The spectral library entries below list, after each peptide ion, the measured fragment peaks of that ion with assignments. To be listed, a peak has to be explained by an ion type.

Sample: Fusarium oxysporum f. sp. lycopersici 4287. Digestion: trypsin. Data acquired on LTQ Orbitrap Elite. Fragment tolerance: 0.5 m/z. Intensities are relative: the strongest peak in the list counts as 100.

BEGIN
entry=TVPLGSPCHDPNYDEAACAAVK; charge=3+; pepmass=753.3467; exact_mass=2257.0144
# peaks
Mz 129.2 Int 18 y1-H2O;
Mz 136.2 Int 16 Y immonium;
Mz 147.2 Int 20 y1;
Mz 173.1 Int 100 a2;
Mz 183.2 Int 93 b2-H2O;
Mz 201.1 Int 19 b2;
Mz 246.2 Int 20 y2;
Mz 317.2 Int 14 y3;
Mz 388.3 Int 14 y4;
Mz 491.5 Int 15 y5;
Mz 562.3 Int 14 y6;
Mz 626.7 Int 13 y12^2;
Mz 633.4 Int 14 y7;
Mz 762.4 Int 16 y8;
Mz 852.6 Int 35 y16^2;
Mz 877.5 Int 21 y9;
Mz 915.6 Int 17 y18-H2O^2;
Mz 924.7 Int 45 y18^2;
Mz 981.2 Int 17 y19^2;
Mz 1029.9 Int 23 y20^2;
Mz 1040.5 Int 14 y10;
Mz 1154.7 Int 6 y11;
Mz 1251.7 Int 25 y12;
Mz 1252.7 Int 19 y12 13C
END
Match confidence: secure

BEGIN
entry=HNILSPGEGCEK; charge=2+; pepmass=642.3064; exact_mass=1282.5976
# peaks
Mz 129.1 Int 14 y1-H2O;
Mz 147.1 Int 14 y1;
Mz 224.1 Int 8 a2;
Mz 234.1 Int 4 b2-H2O;
Mz 235.1 Int 23 b2-NH3;
Mz 252.1 Int 89 b2;
Mz 258.2 Int 11 y2-H2O;
Mz 276.1 Int 9 y2;
Mz 337.3 Int 7 a3;
Mz 347.2 Int 49 b3-H2O;
Mz 365.2 Int 36 b3;
Mz 366.2 Int 6 b3 13C;
Mz 379.3 Int 5 y3;
Mz 418.2 Int 8 y4-H2O;
Mz 436.2 Int 26 y4;
Mz 450.3 Int 7 a4;
Mz 478.4 Int 11 b4;
Mz 547.4 Int 20 b5-H2O;
Mz 565.4 Int 19 b5;
Mz 622.3 Int 15 y6;
Mz 623.5 Int 4 y6 13C;
Mz 633.4 Int 8 precursor-H2O^2;
Mz 701.4 Int 19 y7-H2O or b7-H2O;
Mz 719.4 Int 100 y7 or b7;
Mz 788.4 Int 5 y8-H2O;
Mz 806.4 Int 51 y8;
Mz 807.3 Int 13 y8 13C;
Mz 848.5 Int 3 b8;
Mz 901.6 Int 7 y9-H2O;
Mz 919.5 Int 27 y9;
Mz 920.5 Int 9 y9 13C;
Mz 1008.5 Int 4 b10;
Mz 1032.6 Int 23 y10;
Mz 1033.7 Int 8 y10 13C;
Mz 1129.7 Int 3 y11-NH3;
Mz 1146.7 Int 23 y11;
Mz 1147.7 Int 5 y11 13C
END
Match confidence: secure

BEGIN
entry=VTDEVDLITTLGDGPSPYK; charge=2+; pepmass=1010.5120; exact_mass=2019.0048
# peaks
Mz 129.1 Int 19 y1-H2O;
Mz 147.1 Int 17 y1;
Mz 316.1 Int 39 b3;
Mz 407.2 Int 40 y3;
Mz 417.2 Int 20 a4;
Mz 445.2 Int 57 b4;
Mz 526.3 Int 28 b5-H2O;
Mz 544.3 Int 28 b5;
Mz 559.5 Int 20 y11-H2O^2;
Mz 573.3 Int 21 y5-H2O;
Mz 648.4 Int 86 y6;
Mz 659.3 Int 30 b6;
Mz 754.4 Int 22 b7-H2O;
Mz 820.4 Int 78 y8;
Mz 933.5 Int 20 y9;
Mz 961.1 Int 19 y18^2;
Mz 1034.7 Int 49 y10;
Mz 1035.6 Int 17 y10 13C;
Mz 1135.7 Int 100 y11;
Mz 1136.6 Int 71 y11 13C;
Mz 1248.7 Int 18 y12
END
Match confidence: secure

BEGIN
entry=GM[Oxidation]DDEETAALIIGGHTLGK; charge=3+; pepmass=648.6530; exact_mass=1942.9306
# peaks
Mz 147.0 Int 24 y1;
Mz 204.2 Int 34 y2;
Mz 205.1 Int 35 b2;
Mz 306.8 Int 24 y6^2;
Mz 317.4 Int 30 y3;
Mz 335.3 Int 40 y7^2;
Mz 418.4 Int 36 y4;
Mz 612.5 Int 53 y6;
Mz 669.4 Int 87 y7;
Mz 670.4 Int 27 y7 13C;
Mz 782.5 Int 100 y8;
Mz 783.4 Int 33 y8 13C;
Mz 870.9 Int 22 y17^2 or b17^2;
Mz 895.6 Int 48 y9;
Mz 896.5 Int 25 y9 13C;
Mz 1008.7 Int 36 y10
END
Match confidence: secure